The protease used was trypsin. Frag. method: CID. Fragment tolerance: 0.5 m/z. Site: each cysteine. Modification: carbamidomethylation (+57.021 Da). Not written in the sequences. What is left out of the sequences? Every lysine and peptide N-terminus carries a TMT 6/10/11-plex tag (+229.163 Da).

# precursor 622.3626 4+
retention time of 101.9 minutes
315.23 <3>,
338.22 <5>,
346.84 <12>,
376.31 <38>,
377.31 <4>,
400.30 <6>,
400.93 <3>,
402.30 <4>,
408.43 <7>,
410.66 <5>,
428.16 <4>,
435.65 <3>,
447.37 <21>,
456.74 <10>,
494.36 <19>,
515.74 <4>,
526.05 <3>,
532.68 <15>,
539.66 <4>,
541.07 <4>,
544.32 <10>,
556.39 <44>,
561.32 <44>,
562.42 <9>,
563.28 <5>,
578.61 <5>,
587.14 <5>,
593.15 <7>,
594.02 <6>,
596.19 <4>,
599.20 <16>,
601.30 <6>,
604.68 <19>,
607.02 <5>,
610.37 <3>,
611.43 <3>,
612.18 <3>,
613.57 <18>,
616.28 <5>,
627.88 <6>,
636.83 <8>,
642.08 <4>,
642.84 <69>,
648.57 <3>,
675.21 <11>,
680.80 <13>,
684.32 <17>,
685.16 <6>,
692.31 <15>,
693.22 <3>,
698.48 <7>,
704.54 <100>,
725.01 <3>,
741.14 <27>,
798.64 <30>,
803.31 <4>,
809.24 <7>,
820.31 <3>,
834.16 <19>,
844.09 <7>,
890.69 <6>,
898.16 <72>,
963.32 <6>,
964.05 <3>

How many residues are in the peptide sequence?
16 residues long.

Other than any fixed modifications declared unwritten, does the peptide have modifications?
No, there is none to report.

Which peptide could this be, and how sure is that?
DLKPENVLLDAQMNAK
Assignment confidence: confident

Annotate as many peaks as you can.
y4^2 at 346.84, y1 at 376.31, y1 13C at 377.31, y2 at 447.37, b4^2 at 456.74, y3-NH3 at 544.32, y3 at 561.32, y3 13C at 562.42, b8^2 at 684.32, y4 at 692.31, y4 13C at 693.22, b9^2 at 741.14, b10^2 at 798.64, y5 at 820.31, b11^2 at 834.16, b12^2 at 898.16

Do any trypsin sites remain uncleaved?
The peptide contains none.

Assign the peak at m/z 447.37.
m/z 447.37 corresponds to y2, i.e. the last 2 residues (AK), charge 1+.

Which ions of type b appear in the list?
b4, b8, b9, b10, b11 and b12.